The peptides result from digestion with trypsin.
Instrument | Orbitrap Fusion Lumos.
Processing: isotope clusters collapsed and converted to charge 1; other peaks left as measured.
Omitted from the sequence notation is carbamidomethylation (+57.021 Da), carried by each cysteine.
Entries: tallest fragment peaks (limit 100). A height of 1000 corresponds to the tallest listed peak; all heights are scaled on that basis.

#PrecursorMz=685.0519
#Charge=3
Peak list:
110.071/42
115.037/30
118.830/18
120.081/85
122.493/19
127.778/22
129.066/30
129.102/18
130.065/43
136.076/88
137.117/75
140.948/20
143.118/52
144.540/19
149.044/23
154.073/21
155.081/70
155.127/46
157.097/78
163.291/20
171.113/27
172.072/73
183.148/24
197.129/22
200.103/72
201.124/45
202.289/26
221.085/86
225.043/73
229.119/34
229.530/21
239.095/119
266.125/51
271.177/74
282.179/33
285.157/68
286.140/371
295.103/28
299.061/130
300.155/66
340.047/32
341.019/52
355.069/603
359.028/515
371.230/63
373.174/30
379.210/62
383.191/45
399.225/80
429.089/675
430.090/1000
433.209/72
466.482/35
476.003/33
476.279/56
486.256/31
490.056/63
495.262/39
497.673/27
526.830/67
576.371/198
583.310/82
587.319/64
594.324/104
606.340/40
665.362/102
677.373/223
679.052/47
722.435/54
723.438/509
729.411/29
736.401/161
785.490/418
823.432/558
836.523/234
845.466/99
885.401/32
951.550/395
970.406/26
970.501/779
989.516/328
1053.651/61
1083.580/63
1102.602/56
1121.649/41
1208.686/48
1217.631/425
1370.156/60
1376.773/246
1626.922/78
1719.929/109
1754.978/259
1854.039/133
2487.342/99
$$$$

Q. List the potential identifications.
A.
#1 AGAVGAHLPASGLDIFGDLK[+8.0142]K[+8.0142] 99%

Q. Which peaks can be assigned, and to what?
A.
y1 +K[+8.0142] 155.127
y5 576.371
y6 +F 723.438
y7 +I 836.523
y8 +D 951.550
y8^2 476.279
y10 +GL 1121.649
y11 +S 1208.686
y13 +PA 1376.773
y15 +HL 1626.922
y17 +GA 1754.978
y18 +V 1854.039
b2 +AG 129.066
b3 +A 200.103
b8 677.373
b10 +PA 845.466
b12 +SG 989.516
b12^2 495.262
b13 +L 1102.602
b14 +D 1217.631
y1-H2O 137.117
b12-H2O^2 486.256
precursor-H2O^3 679.052
GAH internal 266.125
LPA internal 282.179
GAVG internal 285.157
GLD internal 286.140
SGLD internal 373.174
GAHL internal 379.210
GLDI internal 399.225
DIFG internal 433.209
imm(H) 110.071
imm(F) 120.081

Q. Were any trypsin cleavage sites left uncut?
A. Missed cleavages: none.

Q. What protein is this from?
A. Signal peptidase complex catalytic subunit SEC11C (SEC11C, Q9BY50), residues 4 to 24.

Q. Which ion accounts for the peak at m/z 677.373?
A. At m/z 677.373: b8, corresponding to the first 8 residues (AGAVGAHL), charge 1+.